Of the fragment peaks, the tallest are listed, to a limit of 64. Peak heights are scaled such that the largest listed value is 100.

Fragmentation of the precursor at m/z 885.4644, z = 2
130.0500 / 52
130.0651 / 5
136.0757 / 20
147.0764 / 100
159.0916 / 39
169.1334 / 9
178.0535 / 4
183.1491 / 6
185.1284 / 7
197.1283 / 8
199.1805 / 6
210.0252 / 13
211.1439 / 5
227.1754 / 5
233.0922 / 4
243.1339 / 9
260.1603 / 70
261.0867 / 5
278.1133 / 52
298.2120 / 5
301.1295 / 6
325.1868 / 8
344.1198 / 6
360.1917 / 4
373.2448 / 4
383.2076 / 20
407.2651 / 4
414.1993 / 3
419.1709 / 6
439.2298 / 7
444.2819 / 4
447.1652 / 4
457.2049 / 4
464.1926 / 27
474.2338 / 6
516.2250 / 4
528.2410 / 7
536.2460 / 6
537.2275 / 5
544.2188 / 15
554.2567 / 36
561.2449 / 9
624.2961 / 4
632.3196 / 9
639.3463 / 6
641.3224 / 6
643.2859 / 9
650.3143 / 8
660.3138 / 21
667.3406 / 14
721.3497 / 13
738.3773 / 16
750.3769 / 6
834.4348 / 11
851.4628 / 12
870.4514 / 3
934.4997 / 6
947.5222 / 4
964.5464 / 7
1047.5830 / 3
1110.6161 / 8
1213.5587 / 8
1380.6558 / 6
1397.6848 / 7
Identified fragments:
  147.0764 y(1)
  260.1603 y(2)
  373.2448 y(3)
  444.2819 y(4)
  1110.6161 y(10)
  278.1133 b(2)
  464.1926 b(3)
  561.2449 b(4)
  660.3138 b(5)
  870.4514 b(7)
  1213.5587 b(10)
  1397.6848 b(12)
  130.0500 y(1)-NH3
  243.1339 y(2)-NH3
  261.0867 b(2)-NH3
  447.1652 b(3)-NH3
  544.2188 b(4)-NH3
  643.2859 b(5)-NH3
  1380.6558 b(12)-NH3
  632.3196 a(5)
  169.1334 int PV-CO
  183.1491 int PI-CO
  185.1284 int IA
  197.1283 int PV
  199.1805 int LL-CO
  211.1439 int PI
  227.1754 int LL
  298.2120 int IAL
  301.1295 int NW
  325.1868 int PIN
  344.1198 int NND
  383.2076 int WPV
  407.2651 int PVPI
  414.1993 int NDIA
  439.2298 int PINN
  457.2049 int INND
  554.2567 int PINND
  667.3406 int PINNDI
  136.0757 immonium Y
  159.0916 immonium W
Putative peptide: YNWPVPINNDIALLQ (0.99)
Mods: none
Calculated mass: 1768.9148 Da
Matched intensity: 79%
Bonds covered: 10 of 14
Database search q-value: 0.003
Protein match: Peptidase S1 domain-containing protein (PLOB_00016571, A0ABN8MUU0)
Residues: 145-159
Organism: Porites lobata
Measured neutral mass: 1768.914 Da

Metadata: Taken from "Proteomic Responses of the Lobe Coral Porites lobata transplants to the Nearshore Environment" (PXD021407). Taxonomy: Porites lobata. Coral host S9 fraction in 6 M urea, centrifuged to remove zooxanthellae; reduced, alkylated, trypsin-digested; nanoLC C18 (5-35% acetonitrile, 90 min) on Q Exactive, top-20 DDA, triplicate injections, QC every 5th injection. Conditions of this sample: material: coral fragment; extract: host S9 post-mitochondrial protein fraction, tryptic digest. The protein sample was treated with trypsin for digestion. Note that the data were acquired on Q Exactive with HCD fragmentation.